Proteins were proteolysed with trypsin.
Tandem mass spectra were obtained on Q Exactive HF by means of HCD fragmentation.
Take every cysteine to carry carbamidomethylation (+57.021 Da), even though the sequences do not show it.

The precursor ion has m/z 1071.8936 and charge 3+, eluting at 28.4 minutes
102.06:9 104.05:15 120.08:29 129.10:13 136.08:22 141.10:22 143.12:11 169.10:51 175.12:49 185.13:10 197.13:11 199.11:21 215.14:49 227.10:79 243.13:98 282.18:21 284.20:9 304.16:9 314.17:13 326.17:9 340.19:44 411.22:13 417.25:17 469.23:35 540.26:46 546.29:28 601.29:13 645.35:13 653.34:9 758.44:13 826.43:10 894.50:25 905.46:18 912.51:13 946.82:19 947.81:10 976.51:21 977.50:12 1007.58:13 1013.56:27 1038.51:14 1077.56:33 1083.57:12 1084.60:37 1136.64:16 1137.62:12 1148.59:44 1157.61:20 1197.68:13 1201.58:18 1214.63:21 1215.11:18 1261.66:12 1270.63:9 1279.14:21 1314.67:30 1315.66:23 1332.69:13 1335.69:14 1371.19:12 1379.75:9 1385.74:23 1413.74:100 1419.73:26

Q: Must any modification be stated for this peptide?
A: Yes, it is modified: oxidation on M22.

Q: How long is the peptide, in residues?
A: Its length is 28 residues.

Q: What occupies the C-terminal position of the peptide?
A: Arginine (R).

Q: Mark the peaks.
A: 175.12 is y1; 304.16 is y2; 417.25 is y3; 546.29 is y4; 645.35 is y5; 758.44 is y6; 905.46 is y7; 976.51 is y8; 1077.56 is y9; 1148.59 is y10; 977.50 is y25³⁺; 284.20 is b3; 826.43 is b7; 1038.51 is b9; 1201.58 is b10; 601.29 is b10²⁺; 1314.67 is b11; 1413.74 is b12; 912.51 is y8-CH4SO; 1013.56 is y9-CH4SO; 1084.60 is y10-CH4SO; 1197.68 is y11-CH4SO; 143.12 is a2; 1385.74 is a12; 314.17 is int. IEA; 326.17 is int. VPE; 340.19 is int. PEI; 469.23 is int. PEIE; 540.26 is int. PEIEA; 102.06 is imm. E; 104.05 is imm. M; 136.08 is imm. Y

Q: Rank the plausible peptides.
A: AVIEQERPDYIVPEIEAIATAM(ox)LVELER [secure]